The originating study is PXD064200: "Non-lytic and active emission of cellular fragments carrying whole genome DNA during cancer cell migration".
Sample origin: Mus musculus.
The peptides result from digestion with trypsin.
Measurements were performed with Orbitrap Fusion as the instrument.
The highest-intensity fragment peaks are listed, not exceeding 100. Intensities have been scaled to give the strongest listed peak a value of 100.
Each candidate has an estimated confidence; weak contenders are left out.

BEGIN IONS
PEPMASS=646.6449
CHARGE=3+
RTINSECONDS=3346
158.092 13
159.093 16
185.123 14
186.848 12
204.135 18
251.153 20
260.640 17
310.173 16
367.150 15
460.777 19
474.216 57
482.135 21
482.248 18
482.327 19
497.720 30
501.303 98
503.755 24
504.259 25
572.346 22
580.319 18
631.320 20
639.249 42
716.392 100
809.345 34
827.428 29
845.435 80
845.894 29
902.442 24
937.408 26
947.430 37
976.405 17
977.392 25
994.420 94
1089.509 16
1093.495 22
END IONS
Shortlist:
1. NAPHSTAEEGVEGSAPSLGK: 90%
PTMs: none
Backbone bonds with an ion: 7 of 19
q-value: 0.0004
Source protein: Fibroblast growth factor-binding protein 1 (Fgfbp1, O70514)
Residues: 29-48
Peak labels:
ion	m/z
y8	716.39
y5	501.30
b10	994.42
y9	845.44
b10(2+)	497.72
y9-18	827.43
b9	937.41
b10-17	977.39
b11	1093.50
y6	572.35
y5(2+)	251.15
y2	204.14
b10-18	976.41
a2	158.09